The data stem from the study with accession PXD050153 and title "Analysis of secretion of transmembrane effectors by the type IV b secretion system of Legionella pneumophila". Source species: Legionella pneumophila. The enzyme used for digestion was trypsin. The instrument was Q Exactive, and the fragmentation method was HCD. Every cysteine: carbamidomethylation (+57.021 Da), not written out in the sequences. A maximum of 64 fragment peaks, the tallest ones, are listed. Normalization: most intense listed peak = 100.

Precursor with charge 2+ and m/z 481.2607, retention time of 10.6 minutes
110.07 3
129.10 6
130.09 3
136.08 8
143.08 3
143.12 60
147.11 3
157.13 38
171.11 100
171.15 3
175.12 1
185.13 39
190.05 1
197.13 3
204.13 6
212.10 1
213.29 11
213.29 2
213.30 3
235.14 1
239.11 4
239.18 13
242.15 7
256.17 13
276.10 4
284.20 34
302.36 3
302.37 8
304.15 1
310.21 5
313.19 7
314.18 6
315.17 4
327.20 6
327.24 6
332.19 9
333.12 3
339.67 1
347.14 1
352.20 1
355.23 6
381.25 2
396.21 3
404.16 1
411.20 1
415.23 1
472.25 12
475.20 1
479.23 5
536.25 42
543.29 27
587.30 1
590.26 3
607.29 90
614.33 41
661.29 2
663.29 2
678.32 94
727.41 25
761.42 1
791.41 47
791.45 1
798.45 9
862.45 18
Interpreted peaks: 129.10 = y(1)-H2O; 130.09 = y(1)-NH3; 143.08 = internal-AA; 143.12 = a(2); 147.11 = y(1); 157.13 = internal-AL-CO; 171.11 = b(2); 185.13 = internal-AL; 204.13 = y(2); 256.17 = internal-ALA; 276.10 = internal-M[Oxidation]Q; 284.20 = b(3); 304.15 = y(6)++; 313.19 = internal-LAAG; 314.18 = y(3)-H2O; 315.17 = y(3)-NH3; 327.20 = internal-ALAA; 327.24 = a(4); 332.19 = y(3); 333.12 = internal-GM[Oxidation]Q; 339.67 = y(7)++; 347.14 = internal-AAGM[Oxidation]; 355.23 = b(4); 396.21 = y(8)++; 404.16 = internal-AGM[Oxidation]Q; 415.23 = y(4)-CH4SO; 472.25 = prec-H2O++; 479.23 = y(4); 536.25 = y(5); 543.29 = y(6)-CH4SO; 590.26 = y(6)-NH3; 607.29 = y(6); 614.33 = y(7)-CH4SO; 661.29 = y(7)-NH3; 678.32 = y(7); 727.41 = y(8)-CH4SO; 791.41 = y(8); 798.45 = y(9)-CH4SO; 862.45 = y(9)
Ranked matches:
1. VALAAGM[Oxidation]QGK	99%
Elemental formula: C40H72N12O13S
Theoretical neutral mass: 960.5063 Da
Precursor mass error: +0.6 ppm
Intensity explained: 90%
Backbone bonds with an ion: 9 of 9
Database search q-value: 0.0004
Neutral mass: 960.507 Da
Order not shown by the fragments: none